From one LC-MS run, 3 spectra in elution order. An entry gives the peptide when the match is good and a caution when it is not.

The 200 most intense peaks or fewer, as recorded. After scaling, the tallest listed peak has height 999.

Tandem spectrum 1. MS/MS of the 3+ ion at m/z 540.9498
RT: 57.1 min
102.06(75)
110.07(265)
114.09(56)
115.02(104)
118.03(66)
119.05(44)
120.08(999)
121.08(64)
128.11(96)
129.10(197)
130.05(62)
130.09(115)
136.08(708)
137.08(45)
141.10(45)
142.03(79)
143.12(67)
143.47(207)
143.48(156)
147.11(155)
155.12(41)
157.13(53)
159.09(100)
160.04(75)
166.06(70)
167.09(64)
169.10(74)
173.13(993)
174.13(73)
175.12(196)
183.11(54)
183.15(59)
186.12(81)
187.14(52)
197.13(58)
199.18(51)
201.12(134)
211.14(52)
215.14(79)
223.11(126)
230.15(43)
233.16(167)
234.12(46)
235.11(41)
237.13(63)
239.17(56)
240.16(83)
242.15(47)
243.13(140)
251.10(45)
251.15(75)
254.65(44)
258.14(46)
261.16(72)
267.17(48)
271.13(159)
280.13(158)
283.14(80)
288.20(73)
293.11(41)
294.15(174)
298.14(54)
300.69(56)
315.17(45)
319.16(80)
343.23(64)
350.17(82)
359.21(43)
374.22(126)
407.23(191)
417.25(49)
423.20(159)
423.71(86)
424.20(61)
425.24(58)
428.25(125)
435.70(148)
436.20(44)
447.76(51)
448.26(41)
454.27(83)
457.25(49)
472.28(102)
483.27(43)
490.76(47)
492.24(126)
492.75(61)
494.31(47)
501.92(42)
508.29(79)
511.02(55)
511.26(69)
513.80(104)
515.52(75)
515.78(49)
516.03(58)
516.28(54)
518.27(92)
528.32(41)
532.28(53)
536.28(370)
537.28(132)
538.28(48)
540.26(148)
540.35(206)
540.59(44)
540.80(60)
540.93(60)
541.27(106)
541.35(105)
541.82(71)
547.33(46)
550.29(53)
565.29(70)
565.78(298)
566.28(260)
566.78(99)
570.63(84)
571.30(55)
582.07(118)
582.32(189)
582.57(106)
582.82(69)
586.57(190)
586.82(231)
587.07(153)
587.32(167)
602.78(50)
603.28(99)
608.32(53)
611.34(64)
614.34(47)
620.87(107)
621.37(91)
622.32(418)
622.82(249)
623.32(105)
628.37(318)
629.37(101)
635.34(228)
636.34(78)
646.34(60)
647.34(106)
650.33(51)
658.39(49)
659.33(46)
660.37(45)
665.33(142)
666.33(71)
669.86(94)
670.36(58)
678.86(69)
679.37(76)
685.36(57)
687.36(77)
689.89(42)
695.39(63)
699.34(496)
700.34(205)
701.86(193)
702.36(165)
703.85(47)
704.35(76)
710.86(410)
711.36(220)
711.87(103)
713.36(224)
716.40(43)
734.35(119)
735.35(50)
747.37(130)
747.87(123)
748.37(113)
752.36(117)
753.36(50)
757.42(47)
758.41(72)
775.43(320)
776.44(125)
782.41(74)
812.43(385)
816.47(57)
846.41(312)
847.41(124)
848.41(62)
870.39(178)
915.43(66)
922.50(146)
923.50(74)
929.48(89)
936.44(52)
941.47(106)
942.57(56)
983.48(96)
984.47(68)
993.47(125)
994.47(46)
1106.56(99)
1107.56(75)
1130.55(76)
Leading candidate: SIEK[Carbamidomethyl]LFFYEIM[Oxidation]K
Posterior probability: 0.85
Other contenders: SIE[Carbamidomethyl]KLFFYEIM[Oxidation]K, probability 0.05
Positional isomers that this scan does not fully resolve.
Modifications: carbamidomethylation on K4 and oxidation on M11
Formula: C77H117N15O21S
Theoretical neutral mass: 1619.8269 Da
Precursor mass error: +0.4 ppm
Assignments under the best match: 147.11 [y1], 294.15 [y2], 407.23 [y3], 536.28 [y4], 699.34 [y5], 350.17 [y5^2], 846.41 [y6], 423.71 [y6^2], 993.47 [y7], 1106.56 [y8], 646.34 [y9^2], 710.86 [y10^2], 201.12 [b2], 258.14 [b4^2], 628.37 [b5], 775.43 [b6], 922.50 [b7], 129.10 [y1-H2O], 130.09 [y1-NH3], 230.15 [y2-CH4SO], 343.23 [y3-CH4SO], 472.28 [y4-CH4SO], 518.27 [y4-H2O], 635.34 [y5-CH4SO], 782.41 [y6-CH4SO], 929.48 [y7-CH4SO], 614.34 [y9-CH4SO^2], 678.86 [y10-CH4SO^2], 701.86 [y10-H2O^2], 183.11 [b2-H2O], 611.34 [b5-NH3], 757.42 [b6-H2O], 758.41 [b6-NH3], 173.13 [a2], 215.14 [internal IE-CO], 233.16 [internal LF-CO], 243.13 [internal IE], 261.16 [internal LF], 293.11 [internal YE], 315.17 [internal EK[Carbamidomethyl]], 428.25 [internal IEK[Carbamidomethyl]], 571.30 [internal LFFY], 102.06 [imm(E)], 120.08 [imm(F)], 136.08 [imm(Y)], 121.08 [imm(F) M+1], 137.08 [imm(Y) M+1], 174.13 [a2 M+1], 537.28 [y4 M+1], 538.28 [y4 M+2], 629.37 [b5 M+1], 636.34 [y5-CH4SO M+1], 679.37 [y10-CH4SO^2 M+1], 700.34 [y5 M+1], 702.36 [y10-H2O^2 M+1], 711.36 [y10^2 M+1], 711.87 [y10^2 M+2], 776.44 [b6 M+1], 847.41 [y6 M+1], 848.41 [y6 M+2], 923.50 [b7 M+1], 1107.56 [y8 M+1]

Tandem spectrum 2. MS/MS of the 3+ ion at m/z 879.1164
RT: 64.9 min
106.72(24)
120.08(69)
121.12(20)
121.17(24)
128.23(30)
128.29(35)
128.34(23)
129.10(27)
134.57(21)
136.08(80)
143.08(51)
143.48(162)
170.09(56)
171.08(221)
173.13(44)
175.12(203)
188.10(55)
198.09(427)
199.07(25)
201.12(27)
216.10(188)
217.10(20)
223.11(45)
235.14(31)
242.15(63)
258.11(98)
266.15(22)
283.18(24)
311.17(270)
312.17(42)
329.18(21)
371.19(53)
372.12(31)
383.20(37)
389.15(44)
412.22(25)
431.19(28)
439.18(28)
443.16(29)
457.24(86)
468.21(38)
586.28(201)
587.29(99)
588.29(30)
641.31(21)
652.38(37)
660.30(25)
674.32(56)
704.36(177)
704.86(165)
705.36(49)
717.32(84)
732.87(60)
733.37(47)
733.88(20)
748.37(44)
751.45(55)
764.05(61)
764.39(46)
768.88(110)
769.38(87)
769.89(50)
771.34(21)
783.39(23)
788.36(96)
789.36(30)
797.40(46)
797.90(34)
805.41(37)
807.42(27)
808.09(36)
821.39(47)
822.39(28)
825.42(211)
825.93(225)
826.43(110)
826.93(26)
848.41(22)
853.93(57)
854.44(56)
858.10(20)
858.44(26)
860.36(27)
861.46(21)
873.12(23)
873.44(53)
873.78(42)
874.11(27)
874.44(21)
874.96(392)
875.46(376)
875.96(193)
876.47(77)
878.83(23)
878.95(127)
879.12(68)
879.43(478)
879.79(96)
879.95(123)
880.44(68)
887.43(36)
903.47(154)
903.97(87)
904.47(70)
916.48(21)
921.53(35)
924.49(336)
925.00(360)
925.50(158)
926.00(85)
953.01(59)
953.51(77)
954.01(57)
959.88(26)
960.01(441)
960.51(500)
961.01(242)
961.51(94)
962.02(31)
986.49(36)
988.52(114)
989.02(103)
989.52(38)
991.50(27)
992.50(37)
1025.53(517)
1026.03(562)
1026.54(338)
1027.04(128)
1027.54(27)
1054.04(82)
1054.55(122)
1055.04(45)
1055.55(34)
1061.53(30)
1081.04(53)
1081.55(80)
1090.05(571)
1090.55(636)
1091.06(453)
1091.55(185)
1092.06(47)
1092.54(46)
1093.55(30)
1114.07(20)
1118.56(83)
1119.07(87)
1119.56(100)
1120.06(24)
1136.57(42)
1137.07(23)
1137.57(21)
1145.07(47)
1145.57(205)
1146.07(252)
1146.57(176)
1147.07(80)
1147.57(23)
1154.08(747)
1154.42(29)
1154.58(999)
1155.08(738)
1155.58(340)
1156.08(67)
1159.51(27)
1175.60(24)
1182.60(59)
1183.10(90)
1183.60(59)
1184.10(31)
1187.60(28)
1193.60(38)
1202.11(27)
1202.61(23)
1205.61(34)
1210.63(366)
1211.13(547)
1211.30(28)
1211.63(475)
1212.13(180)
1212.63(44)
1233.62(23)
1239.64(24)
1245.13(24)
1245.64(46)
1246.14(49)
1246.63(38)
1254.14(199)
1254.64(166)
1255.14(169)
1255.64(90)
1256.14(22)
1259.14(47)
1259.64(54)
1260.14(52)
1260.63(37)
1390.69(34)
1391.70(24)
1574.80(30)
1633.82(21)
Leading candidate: [Carbamidomethyl]-ASIQEMAVVLEGAQC[Carbamidomethyl]IIGYRVDR
Posterior probability: 0.90
Modifications: carbamidomethylation on the N-terminus and carbamidomethylation on C15
Formula: C112H187N33O36S2
Theoretical neutral mass: 2634.3258 Da
Precursor mass error: +0.6 ppm
Assignments: 175.12 [y1], 383.20 [y6^2], 704.36 [y12^2], 768.88 [y13^2], 825.42 [y14^2], 874.96 [y15^2], 924.49 [y16^2], 960.01 [y17^2], 1025.53 [y18^2], 1090.05 [y19^2], 1154.08 [y20^2], 1210.63 [y21^2], 807.42 [y21^3], 1254.14 [y22^2], 216.10 [b2], 329.18 [b3], 457.24 [b4], 586.28 [b5], 717.32 [b6], 788.36 [b7], 887.43 [b8], 986.49 [b9], 748.37 [y6-NH3], 861.46 [y7-NH3], 1390.69 [y12-NH3], 1081.04 [y19-H2O^2], 1145.07 [y20-H2O^2], 1145.57 [y20-NH3^2], 1202.11 [y21-NH3^2], 1245.13 [y22-H2O^2], 1245.64 [y22-NH3^2], 198.09 [b2-H2O], 311.17 [b3-H2O], 771.34 [b7-NH3], 188.10 [a2], 873.12 [parent-H2O^3], 873.44 [parent-NH3^3], 879.12 [parent^3], 173.13 [internal SI-CO], 201.12 [internal SI], 242.15 [internal IQ], 258.11 [internal QE], 371.19 [internal IQE], 389.15 [internal QEM], 431.19 [internal EMAV], 136.08 [imm(Y)], 217.10 [b2 M+1], 312.17 [b3-H2O M+1], 587.29 [b5 M+1], 588.29 [b5 M+2], 704.86 [y12^2 M+1], 705.36 [y12^2 M+2], 769.38 [y13^2 M+1], 769.89 [y13^2 M+2], 789.36 [b7 M+1], 825.93 [y14^2 M+1], 826.43 [y14^2 M+2], 826.93 [y14^2 M+3], 873.78 [parent-NH3^3 M+1], 874.11 [parent-NH3^3 M+2], 874.44 [parent-NH3^3 M+3], 875.46 [y15^2 M+1], 875.96 [y15^2 M+2], 876.47 [y15^2 M+3], 925.00 [y16^2 M+1], 925.50 [y16^2 M+2], 926.00 [y16^2 M+3], 960.51 [y17^2 M+1], 961.01 [y17^2 M+2], 961.51 [y17^2 M+3], 1026.03 [y18^2 M+1], 1026.54 [y18^2 M+2], 1027.04 [y18^2 M+3], 1081.55 [y19-H2O^2 M+1], 1090.55 [y19^2 M+1], 1091.06 [y19^2 M+2], 1091.55 [y19^2 M+3], 1146.07 [y20-NH3^2 M+1], 1146.57 [y20-NH3^2 M+2], 1147.07 [y20-NH3^2 M+3], 1154.58 [y20^2 M+1], 1155.08 [y20^2 M+2], 1155.58 [y20^2 M+3], 1202.61 [y21-NH3^2 M+1], 1211.13 [y21^2 M+1], 1211.63 [y21^2 M+2], 1212.13 [y21^2 M+3], 1246.14 [y22-NH3^2 M+1], 1254.64 [y22^2 M+1], 1255.14 [y22^2 M+2], 1255.64 [y22^2 M+3], 1391.70 [y12-NH3 M+1]

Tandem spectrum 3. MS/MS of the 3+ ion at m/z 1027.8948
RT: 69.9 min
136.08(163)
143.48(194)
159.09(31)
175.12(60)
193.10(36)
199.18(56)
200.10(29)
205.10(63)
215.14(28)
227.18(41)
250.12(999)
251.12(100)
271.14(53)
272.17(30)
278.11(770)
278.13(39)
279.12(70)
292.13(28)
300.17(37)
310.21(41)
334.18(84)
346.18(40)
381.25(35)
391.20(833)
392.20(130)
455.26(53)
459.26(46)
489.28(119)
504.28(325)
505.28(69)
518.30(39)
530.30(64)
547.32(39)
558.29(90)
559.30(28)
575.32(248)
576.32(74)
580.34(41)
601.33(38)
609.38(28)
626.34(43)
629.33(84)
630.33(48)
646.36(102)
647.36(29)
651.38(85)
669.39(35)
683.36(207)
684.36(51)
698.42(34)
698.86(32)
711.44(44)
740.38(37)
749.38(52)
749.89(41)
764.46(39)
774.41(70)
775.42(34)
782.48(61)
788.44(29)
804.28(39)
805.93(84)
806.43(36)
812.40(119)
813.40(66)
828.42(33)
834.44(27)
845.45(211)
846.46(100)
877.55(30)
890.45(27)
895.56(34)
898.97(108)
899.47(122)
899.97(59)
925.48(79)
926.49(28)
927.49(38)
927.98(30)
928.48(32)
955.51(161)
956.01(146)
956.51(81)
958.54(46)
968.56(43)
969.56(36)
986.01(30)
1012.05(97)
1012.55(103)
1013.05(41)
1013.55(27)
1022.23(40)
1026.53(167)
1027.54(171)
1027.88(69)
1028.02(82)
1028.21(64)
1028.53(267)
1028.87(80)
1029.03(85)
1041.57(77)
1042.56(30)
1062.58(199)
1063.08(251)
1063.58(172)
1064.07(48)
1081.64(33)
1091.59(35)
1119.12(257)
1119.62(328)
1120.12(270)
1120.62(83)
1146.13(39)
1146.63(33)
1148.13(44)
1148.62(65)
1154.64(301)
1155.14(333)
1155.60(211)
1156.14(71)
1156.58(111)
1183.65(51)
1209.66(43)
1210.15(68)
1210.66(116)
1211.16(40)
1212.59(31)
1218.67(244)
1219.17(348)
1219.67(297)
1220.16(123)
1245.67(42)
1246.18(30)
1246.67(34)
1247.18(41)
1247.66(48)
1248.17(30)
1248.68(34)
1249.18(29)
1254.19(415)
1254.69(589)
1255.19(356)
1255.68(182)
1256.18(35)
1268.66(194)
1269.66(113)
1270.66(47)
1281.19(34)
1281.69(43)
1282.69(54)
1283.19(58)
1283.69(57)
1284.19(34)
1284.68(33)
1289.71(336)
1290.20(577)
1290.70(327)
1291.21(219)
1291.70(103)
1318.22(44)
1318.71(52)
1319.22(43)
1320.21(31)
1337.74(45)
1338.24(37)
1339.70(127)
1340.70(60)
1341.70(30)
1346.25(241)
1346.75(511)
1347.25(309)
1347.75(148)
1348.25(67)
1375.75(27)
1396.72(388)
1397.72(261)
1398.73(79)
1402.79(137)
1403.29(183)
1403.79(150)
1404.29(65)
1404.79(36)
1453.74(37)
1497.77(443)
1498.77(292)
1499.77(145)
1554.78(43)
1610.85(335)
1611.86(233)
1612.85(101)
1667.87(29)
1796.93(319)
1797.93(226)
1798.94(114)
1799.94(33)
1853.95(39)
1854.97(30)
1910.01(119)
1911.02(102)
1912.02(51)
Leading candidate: [Carbamidomethyl]-GYILAAQALTLLWLTGALETLEGHSNLR
Posterior probability: 0.55
Assignments: 175.12 [y1], 489.28 [y4], 626.34 [y5], 683.36 [y6], 812.40 [y7], 925.48 [y8], 1268.66 [y11], 1339.70 [y12], 1396.72 [y13], 698.86 [y13^2], 1497.77 [y14], 749.38 [y14^2], 1610.85 [y15], 805.93 [y15^2], 1796.93 [y16], 898.97 [y16^2], 1910.01 [y17], 955.51 [y17^2], 1012.05 [y18^2], 1062.58 [y19^2], 1119.12 [y20^2], 1154.64 [y21^2], 1218.67 [y22^2], 1254.19 [y23^2], 1289.71 [y24^2], 1346.25 [y25^2], 1402.79 [y26^2], 278.11 [b2], 391.20 [b3], 504.28 [b4], 575.32 [b5], 646.36 [b6], 774.41 [b7], 845.45 [b8], 958.54 [b9], 740.38 [y14-H2O^2], 890.45 [y16-NH3^2], 1146.13 [y21-NH3^2], 1209.66 [y22-H2O^2], 1245.67 [y23-NH3^2], 1281.19 [y24-NH3^2], 1337.74 [y25-NH3^2], 828.42 [b8-NH3], 1041.57 [b10-H2O], 250.12 [a2], 547.32 [a5], 199.18 [internal IL-CO], 200.10 [internal AQ], 215.14 [internal LT], 227.18 [internal IL], 271.14 [internal AAQ], 272.17 [internal LW-CO], 300.17 [internal LW], 136.08 [imm(Y)], 159.09 [imm(W)], 251.12 [a2 M+1], 279.12 [b2 M+1], 392.20 [b3 M+1], 505.28 [b4 M+1], 576.32 [b5 M+1], 647.36 [b6 M+1], 684.36 [y6 M+1], 749.89 [y14^2 M+1], 775.42 [b7 M+1], 806.43 [y15^2 M+1], 813.40 [y7 M+1], 846.46 [b8 M+1], 899.47 [y16^2 M+1], 899.97 [y16^2 M+2], 926.49 [y8 M+1], 956.01 [y17^2 M+1], 956.51 [y17^2 M+2], 1012.55 [y18^2 M+1], 1013.05 [y18^2 M+2], 1013.55 [y18^2 M+3], 1063.08 [y19^2 M+1], 1063.58 [y19^2 M+2], 1064.07 [y19^2 M+3], 1119.62 [y20^2 M+1], 1120.12 [y20^2 M+2], 1120.62 [y20^2 M+3], 1146.63 [y21-NH3^2 M+1], 1155.14 [y21^2 M+1], 1210.15 [y22-H2O^2 M+1], 1210.66 [y22-H2O^2 M+2], 1211.16 [y22-H2O^2 M+3], 1219.17 [y22^2 M+1], 1219.67 [y22^2 M+2], 1220.16 [y22^2 M+3], 1246.18 [y23-NH3^2 M+1], 1246.67 [y23-NH3^2 M+2], 1247.18 [y23-NH3^2 M+3], 1254.69 [y23^2 M+1], 1255.19 [y23^2 M+2], 1255.68 [y23^2 M+3], 1269.66 [y11 M+1], 1270.66 [y11 M+2], 1281.69 [y24-NH3^2 M+1], 1290.20 [y24^2 M+1], 1290.70 [y24^2 M+2], 1291.21 [y24^2 M+3], 1338.24 [y25-NH3^2 M+1], 1340.70 [y12 M+1], 1341.70 [y12 M+2], 1346.75 [y25^2 M+1], 1347.25 [y25^2 M+2], 1347.75 [y25^2 M+3], 1397.72 [y13 M+1], 1398.73 [y13 M+2], 1403.29 [y26^2 M+1], 1403.79 [y26^2 M+2], 1404.29 [y26^2 M+3], 1498.77 [y14 M+1], 1499.77 [y14 M+2], 1611.86 [y15 M+1], 1612.85 [y15 M+2], 1797.93 [y16 M+1], 1798.94 [y16 M+2], 1799.94 [y16 M+3], 1911.02 [y17 M+1], 1912.02 [y17 M+2]

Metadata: The origin of the sample is Caenorhabditis elegans. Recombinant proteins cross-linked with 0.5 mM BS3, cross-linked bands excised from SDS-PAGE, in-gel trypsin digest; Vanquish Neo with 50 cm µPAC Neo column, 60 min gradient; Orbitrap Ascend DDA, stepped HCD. Recorded for this sample: treatment: BS3 cross-linking; dose: 0.5 mM BS3; extract: in-gel trypsin digest of cross-linked bands. The protease here was trypsin. Acquisition instrument: Orbitrap Ascend.